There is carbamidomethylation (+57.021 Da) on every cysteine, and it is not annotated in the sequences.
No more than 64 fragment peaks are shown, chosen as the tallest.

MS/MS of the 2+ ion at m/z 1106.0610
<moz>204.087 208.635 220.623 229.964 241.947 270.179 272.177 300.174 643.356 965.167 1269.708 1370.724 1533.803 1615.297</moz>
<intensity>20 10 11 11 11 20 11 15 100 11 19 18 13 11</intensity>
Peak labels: a2 (272.177); b2 (300.174); y6 (643.356); y12 (1269.708); y13 (1370.724); y14 (1533.803)
ID: IWYSGAYTLQTNAVPVNTGR, strong, 90%
Precursor mass error: -2.1 ppm
Share of listed intensity explained: 63%
Bonds covered: 5 of 19
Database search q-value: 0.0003

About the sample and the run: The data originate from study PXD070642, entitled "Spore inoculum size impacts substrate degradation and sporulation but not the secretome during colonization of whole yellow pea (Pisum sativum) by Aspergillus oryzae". Species listed for the study: Lathyrus oleraceus and Aspergillus oryzae RIB40. Sample conditions: material: aqueous extract of colonized pea; time: 7 days; medium: whole yellow pea (solid-state fermentation). The protease used was trypsin. Spectra from Orbitrap Exploris 480.